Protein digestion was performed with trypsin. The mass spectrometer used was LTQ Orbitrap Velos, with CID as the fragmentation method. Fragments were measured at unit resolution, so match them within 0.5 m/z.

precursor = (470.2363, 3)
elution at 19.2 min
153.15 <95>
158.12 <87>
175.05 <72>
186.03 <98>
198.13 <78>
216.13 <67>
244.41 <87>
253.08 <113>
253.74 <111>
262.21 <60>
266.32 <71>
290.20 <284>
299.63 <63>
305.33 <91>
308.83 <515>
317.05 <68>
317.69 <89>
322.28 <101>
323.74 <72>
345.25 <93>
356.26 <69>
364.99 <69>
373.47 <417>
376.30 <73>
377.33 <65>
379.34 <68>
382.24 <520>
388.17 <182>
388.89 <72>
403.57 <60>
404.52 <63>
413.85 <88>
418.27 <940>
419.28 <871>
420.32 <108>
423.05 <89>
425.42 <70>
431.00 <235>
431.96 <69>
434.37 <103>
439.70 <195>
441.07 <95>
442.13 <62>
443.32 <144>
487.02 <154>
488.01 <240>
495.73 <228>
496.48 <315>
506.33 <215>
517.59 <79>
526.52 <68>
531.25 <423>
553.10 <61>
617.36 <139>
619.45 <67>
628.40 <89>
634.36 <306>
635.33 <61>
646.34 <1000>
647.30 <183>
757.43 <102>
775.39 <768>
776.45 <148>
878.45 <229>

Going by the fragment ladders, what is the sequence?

The precursor, m/z 470.2363 with charge state 3+, has neutral mass 1407.687 Da.

y ladder from the C-terminus, baseline water + proton = 19.018:
y1 175.05: +156.03 = R
y2 290.20: +115.15 = D
y3 418.27: +128.07 = Q
y4 531.25: +112.98 = L/I
y5 646.34: +115.09 = D
y6 775.39: +129.05 = E
Beyond the last y ion, up to the whole peptide (MH+): 633.30 = a gap, not read here

From the N-terminus, the b series, with one proton (1.007) as its origin:
b2 506.33: +505.32 = possibly N + S, after taking off the terminal +304.21
b3 634.36: +128.03 = Q
b5 878.45: +244.09 = possibly D + E, or F + P, or L/I + M, or M(+15.99) + P

Reading, N- to C-terminus: {505.32}QEDLQDR (unresolved stretches are given as masses). I and L are not distinguished.

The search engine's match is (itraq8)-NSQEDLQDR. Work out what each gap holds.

505.32 = (itraq8)-NS (calculated 505.280)
Calculated mass 1407.690 Da; observed 1407.687 Da.

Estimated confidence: 99%
Fragment ions:
* 175.05 = y1 +R
* 290.20 = y2 +D
* 418.27 = y3 +Q
* 531.25 = y4 +L
* 266.32 = y4++
* 646.34 = y5 +D
* 323.74 = y5++
* 775.39 = y6 +E
* 388.17 = y6++
* 495.73 = y8++ +SQ
* 506.33 = b2 +(itraq8)-NS
* 634.36 = b3 +Q
* 382.24 = b4++ +E
* 878.45 = b5 +D
* 439.70 = b5++
* 496.48 = b6++ +L
* 158.12 = y1-NH3
* 757.43 = y6-H2O
* 379.34 = y6-H2O++
* 443.32 = y7-H2O++
* 617.36 = b3-NH3
* 373.47 = b4-H2O++
* 635.33 = b3 isotope
* 647.30 = y5 isotope
* 776.45 = y6 isotope